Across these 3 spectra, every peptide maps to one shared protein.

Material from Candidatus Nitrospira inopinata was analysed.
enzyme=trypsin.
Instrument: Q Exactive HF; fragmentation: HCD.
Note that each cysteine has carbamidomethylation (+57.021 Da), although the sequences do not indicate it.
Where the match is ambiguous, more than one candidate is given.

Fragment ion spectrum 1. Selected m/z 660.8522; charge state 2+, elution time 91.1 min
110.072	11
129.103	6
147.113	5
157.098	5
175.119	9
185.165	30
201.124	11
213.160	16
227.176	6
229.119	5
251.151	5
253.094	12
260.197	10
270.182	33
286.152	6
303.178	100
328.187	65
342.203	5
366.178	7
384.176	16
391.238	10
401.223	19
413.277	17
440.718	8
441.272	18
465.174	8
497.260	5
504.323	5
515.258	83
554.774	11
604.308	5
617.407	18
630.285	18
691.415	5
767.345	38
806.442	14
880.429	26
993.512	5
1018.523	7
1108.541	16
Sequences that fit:
1. LVDILHDPDQR [99%]
Fragment ions: 303.178 [y2], 515.258 [y4], 328.187 [b3], 767.345 [y6], 185.165 [a2], 880.429 [y7], 441.272 [b4], 630.285 [y5], 413.277 [a4], 1108.541 [y9], 213.160 [b2], 384.176 [y6++], 806.442 [b7], 253.094 [internal-HD], 110.072 [imm H], 554.774 [y9++], 201.124 [internal-DI-CO], 175.119 [y1], 440.718 [y7++], 465.174 [internal-HDPD], 366.178 [internal-LHD], 1018.523 [b9], 286.152 [y2-NH3], 227.176 [internal-IL], 229.119 [internal-DI], 993.512 [y8], 342.203 [internal-DIL], 497.260 [y8++], 604.308 [y10++], 251.151 [internal-LH], 691.415 [b6]

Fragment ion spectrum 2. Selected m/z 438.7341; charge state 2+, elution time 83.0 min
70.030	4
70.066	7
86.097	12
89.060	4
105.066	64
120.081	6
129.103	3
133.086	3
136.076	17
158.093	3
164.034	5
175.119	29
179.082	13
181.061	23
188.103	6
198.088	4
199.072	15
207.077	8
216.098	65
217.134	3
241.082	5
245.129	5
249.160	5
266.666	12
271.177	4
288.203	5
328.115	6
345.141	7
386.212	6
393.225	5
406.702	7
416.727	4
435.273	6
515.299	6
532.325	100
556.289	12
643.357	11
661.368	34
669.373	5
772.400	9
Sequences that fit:
1. SQEPFLR [98%]
Fragment ions: 532.325 [y4], 216.098 [b2], 661.368 [y5], 175.119 [y1], 199.072 [b2-NH3], 86.097 [imm L/I], 266.666 [y4++], 643.357 [y5-H2O], 772.400 [y6-NH3], 70.066 [imm P], 345.141 [b3], 328.115 [b3-NH3], 435.273 [y3], 386.212 [y6-H2O++], 120.081 [imm F], 515.299 [y4-NH3], 188.103 [a2], 245.129 [internal-PF], 288.203 [y2], 271.177 [y2-NH3], 198.088 [b2-H2O], 217.134 [internal-PF-CO], 158.093 [y1-NH3]

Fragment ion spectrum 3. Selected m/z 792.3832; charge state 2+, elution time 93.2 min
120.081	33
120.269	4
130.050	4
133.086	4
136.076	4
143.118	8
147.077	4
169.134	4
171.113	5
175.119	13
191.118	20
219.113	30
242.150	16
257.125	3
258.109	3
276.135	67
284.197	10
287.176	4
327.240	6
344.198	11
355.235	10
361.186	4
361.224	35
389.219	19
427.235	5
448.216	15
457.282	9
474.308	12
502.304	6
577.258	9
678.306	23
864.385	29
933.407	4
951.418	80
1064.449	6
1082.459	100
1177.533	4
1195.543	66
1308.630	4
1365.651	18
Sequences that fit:
1. FAGLLMSWTESGER [99%]
Fragment ions: 1082.459 [y9], 951.418 [y8], 276.135 [b3], 1195.543 [y10], 361.224 [a4], 120.081 [imm F], 219.113 [b2], 864.385 [y7], 678.306 [y6], 191.118 [a2], 389.219 [b4], 1365.651 [y12], 242.150 [internal-AGL], 448.216 [y4], 175.119 [y1], 474.308 [a5], 284.197 [internal-GLL], 355.235 [internal-AGLL], 577.258 [y5], 143.118 [internal-GL-CO], 1064.449 [y9-H2O], 502.304 [b5], 171.113 [internal-GL], 361.186 [y3], 933.407 [y8-H2O], 1177.533 [y10-H2O], 1308.630 [y11]

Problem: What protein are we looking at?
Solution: Ammonia monooxygenase, subunit B (amoB, A0A0S4KWM9).

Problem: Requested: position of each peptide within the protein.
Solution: SQEPFLR (38-44), LVDILHDPDQR (377-387), FAGLLMSWTESGER (388-401).

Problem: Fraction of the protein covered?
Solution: covered=32; length=419 residues; coverage=8%